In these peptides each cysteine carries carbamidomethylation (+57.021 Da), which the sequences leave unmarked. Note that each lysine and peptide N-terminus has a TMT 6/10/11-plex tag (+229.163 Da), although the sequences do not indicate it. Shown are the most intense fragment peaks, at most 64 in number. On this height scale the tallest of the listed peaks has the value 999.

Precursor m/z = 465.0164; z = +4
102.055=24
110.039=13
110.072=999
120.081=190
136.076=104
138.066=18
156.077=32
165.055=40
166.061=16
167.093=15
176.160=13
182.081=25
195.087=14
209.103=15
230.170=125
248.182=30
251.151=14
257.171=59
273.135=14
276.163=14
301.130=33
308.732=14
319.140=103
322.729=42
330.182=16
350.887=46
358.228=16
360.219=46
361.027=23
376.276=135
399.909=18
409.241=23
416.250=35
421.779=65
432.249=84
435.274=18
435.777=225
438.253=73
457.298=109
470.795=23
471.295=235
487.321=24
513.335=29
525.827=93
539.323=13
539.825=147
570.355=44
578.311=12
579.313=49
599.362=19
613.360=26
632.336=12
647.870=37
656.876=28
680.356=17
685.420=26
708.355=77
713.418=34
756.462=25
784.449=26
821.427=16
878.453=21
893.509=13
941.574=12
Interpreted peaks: 182.081 -> y1 | 319.140 -> y2 | 632.336 -> y5 | 322.729 -> b2²⁺ | 435.777 -> b4²⁺ | 471.295 -> b5²⁺ | 539.825 -> b6²⁺ | 360.219 -> b6³⁺ | 613.360 -> b7²⁺ | 409.241 -> b7³⁺ | 656.876 -> b8²⁺ | 438.253 -> b8³⁺ | 713.418 -> b9²⁺ | 301.130 -> y2-H2O | 647.870 -> b8-H2O²⁺ | 209.103 -> internal AH | 251.151 -> internal IH | 102.055 -> imm E | 110.072 -> imm H | 120.081 -> imm F | 136.076 -> imm Y | 230.170 -> cleaved tag
Best candidate: GKPEAHFSLIHY
Probability correct: 99%
Could also be: -
Modifications: only the fixed ones; Formula: C82[13C]8H135N19[15N]2O21; Mass error: +0.8 ppm; Backbone bonds with an ion: 9 of 11; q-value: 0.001; Termini: one end was not made by the enzyme

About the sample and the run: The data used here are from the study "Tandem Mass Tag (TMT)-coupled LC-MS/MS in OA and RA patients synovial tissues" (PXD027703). The origin of the sample is Homo sapiens. The peptides result from digestion with trypsin. Mass spectrometer: Q Exactive. Fragmentation method: HCD.